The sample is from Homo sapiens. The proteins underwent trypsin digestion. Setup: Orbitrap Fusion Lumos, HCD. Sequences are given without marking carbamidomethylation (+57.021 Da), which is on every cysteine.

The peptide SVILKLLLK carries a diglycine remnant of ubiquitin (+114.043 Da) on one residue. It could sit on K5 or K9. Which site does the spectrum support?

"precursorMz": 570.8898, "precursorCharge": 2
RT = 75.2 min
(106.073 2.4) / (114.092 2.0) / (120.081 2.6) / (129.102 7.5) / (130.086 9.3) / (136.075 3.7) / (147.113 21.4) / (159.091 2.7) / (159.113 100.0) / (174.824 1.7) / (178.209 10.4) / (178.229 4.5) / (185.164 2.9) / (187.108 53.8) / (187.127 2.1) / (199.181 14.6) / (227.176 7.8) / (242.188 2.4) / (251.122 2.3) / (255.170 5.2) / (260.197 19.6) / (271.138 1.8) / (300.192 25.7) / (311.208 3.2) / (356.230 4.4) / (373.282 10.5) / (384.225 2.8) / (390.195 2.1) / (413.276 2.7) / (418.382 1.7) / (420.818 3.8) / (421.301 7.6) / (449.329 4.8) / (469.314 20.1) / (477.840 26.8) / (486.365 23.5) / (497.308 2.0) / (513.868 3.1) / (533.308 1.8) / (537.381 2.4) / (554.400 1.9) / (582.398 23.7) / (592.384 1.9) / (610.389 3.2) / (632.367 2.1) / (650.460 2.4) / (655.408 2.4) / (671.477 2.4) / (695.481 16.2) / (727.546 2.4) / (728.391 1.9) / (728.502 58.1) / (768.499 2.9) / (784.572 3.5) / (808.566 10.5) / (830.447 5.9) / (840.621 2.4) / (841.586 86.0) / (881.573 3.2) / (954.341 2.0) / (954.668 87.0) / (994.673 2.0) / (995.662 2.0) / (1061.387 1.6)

The site of modification is K5; the peptide is SVILK(gg)LLLK. y(1) at 147.113, y(2) at 260.197 and y(4) at 486.365 can be matched with the modification on K5, but not with it on K9.

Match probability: 99%
Labelled peaks:
129.102	y(1)-H2O
130.086	y(1)-NH3
147.113	y(1)
159.113	a(2)
187.108	b(2)
199.181	internal IL-CO
227.176	internal IL
242.188	y(2)-H2O
260.197	y(2)
300.192	b(3)
356.230	internal LK(gg)
373.282	y(3)
413.276	b(4)
421.301	y(6)^2
469.314	internal ILK(gg)
477.840	y(7)^2
486.365	y(4)
582.398	internal ILK(gg)L
655.408	b(5)
728.502	y(5)
768.499	b(6)
841.586	y(6)
954.668	y(7)
994.673	b(8)